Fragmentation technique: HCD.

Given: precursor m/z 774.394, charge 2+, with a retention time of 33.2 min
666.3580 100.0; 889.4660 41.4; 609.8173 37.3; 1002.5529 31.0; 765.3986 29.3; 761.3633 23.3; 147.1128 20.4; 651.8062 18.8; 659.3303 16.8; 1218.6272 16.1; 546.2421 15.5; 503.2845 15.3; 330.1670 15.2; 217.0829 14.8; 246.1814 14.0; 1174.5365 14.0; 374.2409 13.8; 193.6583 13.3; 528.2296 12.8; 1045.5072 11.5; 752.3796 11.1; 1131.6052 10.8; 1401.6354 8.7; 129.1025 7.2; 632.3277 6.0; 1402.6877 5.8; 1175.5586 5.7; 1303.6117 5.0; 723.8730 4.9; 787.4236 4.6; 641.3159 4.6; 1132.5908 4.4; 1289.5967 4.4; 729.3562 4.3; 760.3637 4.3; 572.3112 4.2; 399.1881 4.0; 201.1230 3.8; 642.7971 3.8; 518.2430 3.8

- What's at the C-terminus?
  K (lysine).

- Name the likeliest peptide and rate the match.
  TDLSEIKEEEQVK
Match confidence: 99%

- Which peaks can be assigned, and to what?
  y(1) 147.1128 | y(2) 246.1814 | y(3) 374.2409 | y(4) 503.2845 | y(5) 632.3277 | y(6) 761.3633 | y(7) 889.4660 | y(8) 1002.5529 | y(10) 1218.6272 | y(10)++ 609.8173 | y(11)++ 666.3580 | y(12)++ 723.8730 | b(2) 217.0829 | b(3) 330.1670 | b(5) 546.2421 | b(6) 659.3303 | b(7) 787.4236 | b(9) 1045.5072 | b(11)++ 651.8062 | y(1)-H2O 129.1025 | b(4)-H2O 399.1881 | b(5)-H2O 528.2296 | b(6)-H2O 641.3159 | precursor-H2O++ 765.3986 | LS internal 201.1230